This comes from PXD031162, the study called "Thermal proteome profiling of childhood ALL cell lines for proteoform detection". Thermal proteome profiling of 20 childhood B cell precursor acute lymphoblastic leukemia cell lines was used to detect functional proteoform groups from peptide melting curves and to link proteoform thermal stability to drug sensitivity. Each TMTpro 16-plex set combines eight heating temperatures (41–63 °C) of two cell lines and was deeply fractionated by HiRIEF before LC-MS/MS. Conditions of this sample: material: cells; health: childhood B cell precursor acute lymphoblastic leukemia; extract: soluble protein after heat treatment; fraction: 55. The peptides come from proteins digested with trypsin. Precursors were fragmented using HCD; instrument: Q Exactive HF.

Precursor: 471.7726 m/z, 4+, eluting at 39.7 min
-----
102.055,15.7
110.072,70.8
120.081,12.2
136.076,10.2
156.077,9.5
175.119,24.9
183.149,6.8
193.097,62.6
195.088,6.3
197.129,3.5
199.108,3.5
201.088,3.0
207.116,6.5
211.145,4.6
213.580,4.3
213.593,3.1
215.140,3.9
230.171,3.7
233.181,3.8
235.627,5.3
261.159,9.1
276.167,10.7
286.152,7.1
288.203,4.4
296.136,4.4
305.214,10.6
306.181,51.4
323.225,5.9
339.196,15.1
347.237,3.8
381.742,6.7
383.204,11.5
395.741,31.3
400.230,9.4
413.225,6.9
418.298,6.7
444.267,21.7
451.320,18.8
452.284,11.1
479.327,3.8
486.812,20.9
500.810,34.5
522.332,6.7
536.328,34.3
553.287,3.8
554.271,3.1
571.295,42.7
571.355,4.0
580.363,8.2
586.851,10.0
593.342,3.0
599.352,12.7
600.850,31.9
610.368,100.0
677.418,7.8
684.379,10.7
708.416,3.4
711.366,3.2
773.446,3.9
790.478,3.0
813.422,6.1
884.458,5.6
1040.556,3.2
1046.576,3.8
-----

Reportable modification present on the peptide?
Yes. To be listed: a TMTpro tag on the N-terminus.

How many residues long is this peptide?
14 residues long.

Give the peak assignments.
y1	175.119
y2	276.167
y3	413.225
y3^2	207.116
y4^2	235.627
y5	571.295
y5^2	286.152
y6	684.379
y7	813.422
y8	884.458
b3^2	339.196
b4	790.478
b4^2	395.741
b5^2	444.267
b6^2	500.810
b7^2	536.328
b8^2	600.850
y5-H2O	553.287
y5-NH3	554.271
b4-NH3	773.446
LP-CO internal	183.149
GH internal	195.088
LT-H2O internal	197.129
AE internal	201.088
LP internal	211.145
LT internal	215.140
TGH internal	296.136
E immonium	102.055
H immonium	110.072
whole tag	305.214

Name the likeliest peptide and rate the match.
#1 (+304.21)-RSELPIAELTGHTR, confident, 99%

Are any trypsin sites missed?
The peptide has 1, after R1.